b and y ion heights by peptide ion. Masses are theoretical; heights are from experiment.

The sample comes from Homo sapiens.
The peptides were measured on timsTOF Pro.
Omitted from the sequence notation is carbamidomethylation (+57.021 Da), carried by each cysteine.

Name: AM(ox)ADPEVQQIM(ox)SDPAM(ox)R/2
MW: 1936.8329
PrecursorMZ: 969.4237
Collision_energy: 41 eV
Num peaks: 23
219.080 44 b2
290.117 30 b3
322.154 35 y2
393.191 21 y3
405.144 100 b4
490.244 77 y4
502.197 31 b5
605.271 33 y5
631.239 29 b6
692.303 35 y6
730.308 84 b7
839.339 61 y7
858.366 43 b8
952.423 35 y8
986.425 36 b9
1080.481 42 y9
1099.509 23 b10
1208.540 44 y10
1246.544 18 b11
1307.608 23 y11
1436.651 7 y12
1448.603 33 b13
1533.704 14 y13

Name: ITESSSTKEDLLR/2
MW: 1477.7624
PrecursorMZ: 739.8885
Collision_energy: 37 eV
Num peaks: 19
215.139 57 b2
288.203 57 y2
401.287 59 y3
431.214 100 b4
516.314 60 y4
518.246 40 b5
605.278 44 b6
645.357 57 y5
773.452 74 y6
834.420 26 b8
874.499 43 y7
961.531 60 y8
1048.563 37 y9
1078.490 9 b10
1135.595 18 y10
1191.574 38 b11
1264.638 26 y11
1304.658 27 b12
1365.686 21 y12

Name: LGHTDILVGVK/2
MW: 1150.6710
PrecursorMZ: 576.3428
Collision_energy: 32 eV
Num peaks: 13
303.203 100 y3
308.172 26 b3
402.271 69 y4
515.355 76 y5
524.246 61 b5
628.439 23 y6
637.330 52 b6
743.466 47 y7
750.414 46 b7
844.514 68 y8
849.483 11 b8
906.504 38 b9
981.573 11 y9

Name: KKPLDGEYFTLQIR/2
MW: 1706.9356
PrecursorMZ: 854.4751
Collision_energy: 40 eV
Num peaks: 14
257.197 100 b2
288.203 72 y2
467.334 60 b4
529.346 77 y4
582.361 42 b5
630.393 59 y5
768.425 12 b7
777.462 61 y6
931.488 42 b8
940.525 60 y7
1126.589 57 y9
1241.616 11 y10
1292.688 11 b11
1451.753 28 y12

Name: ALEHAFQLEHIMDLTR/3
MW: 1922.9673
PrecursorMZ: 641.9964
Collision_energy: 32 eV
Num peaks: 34
276.167 11 y2
314.171 13 b3
374.705 12 y6(2+)
389.251 19 y3
399.201 17 b7(2+)
443.234 27 y7(2+)
451.230 9 b4
455.743 11 b8(2+)
504.278 22 y4
522.267 26 b5
564.298 15 y9(2+)
588.793 24 b10(2+)
628.327 16 y10(2+)
635.318 100 y5
645.336 11 b11(2+)
669.336 8 b6
701.861 26 y11(2+)
710.856 18 b12(2+)
737.380 29 y12(2+)
748.402 37 y6
768.369 14 b13(2+)
797.394 16 b7
805.909 17 y13(2+)
824.911 15 b14(2+)
870.430 19 y14(2+)
885.461 26 y7
910.478 4 b8
1014.504 16 y8
1039.521 18 b9
1127.588 2 y9
1176.580 2 b10
1255.646 3 y10
1402.715 2 y11
1473.752 4 y12